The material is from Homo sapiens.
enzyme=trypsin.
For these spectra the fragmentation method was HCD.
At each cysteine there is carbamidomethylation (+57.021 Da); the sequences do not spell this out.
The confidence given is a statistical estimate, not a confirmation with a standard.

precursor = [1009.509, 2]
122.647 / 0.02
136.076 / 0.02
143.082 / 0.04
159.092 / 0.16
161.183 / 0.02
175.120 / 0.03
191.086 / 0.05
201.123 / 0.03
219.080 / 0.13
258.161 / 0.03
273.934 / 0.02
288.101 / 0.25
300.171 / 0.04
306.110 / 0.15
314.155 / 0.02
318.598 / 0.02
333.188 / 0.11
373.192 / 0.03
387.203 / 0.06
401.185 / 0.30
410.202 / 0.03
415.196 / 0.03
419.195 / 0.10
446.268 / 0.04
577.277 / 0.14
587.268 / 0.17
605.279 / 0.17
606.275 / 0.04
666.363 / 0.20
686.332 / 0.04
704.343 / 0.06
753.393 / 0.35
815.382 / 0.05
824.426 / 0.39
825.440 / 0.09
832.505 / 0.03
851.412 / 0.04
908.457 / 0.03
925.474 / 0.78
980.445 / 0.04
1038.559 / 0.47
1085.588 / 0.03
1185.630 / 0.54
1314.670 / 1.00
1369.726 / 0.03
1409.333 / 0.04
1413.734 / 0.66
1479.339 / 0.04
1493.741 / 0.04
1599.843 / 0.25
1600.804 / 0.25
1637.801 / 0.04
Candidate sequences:
1. SMSLWVEFITASGYLSAR | 99%
Modified residues: none
Intensity explained: 88%
Bond coverage: 14 of 17
Precursor neutral mass: 2017.003 Da
Order taken from the database: S1-M2, G13-Y14, S16-A17
Marked peaks: imm Y at 136.076, imm W at 159.092, y1 at 175.120, a2 at 191.086, int SL at 201.123, b2 at 219.080, b3-H2O at 288.101, int LW at 300.171, b3 at 306.110, y3 at 333.188, int SLW at 387.203, b4-H2O at 401.185, int WVE at 415.196, b4 at 419.195, y4 at 446.268, a5 at 577.277, b5-H2O at 587.268, b5 at 605.279, y6 at 666.363, b6-H2O at 686.332, b6 at 704.343, y7 at 753.393, b7-H2O at 815.382, y8 at 824.426, y9-NH3 at 908.457, y9 at 925.474, b8 at 980.445, y10 at 1038.559, y11 at 1185.630, y12 at 1314.670, y13 at 1413.734, y14 at 1599.843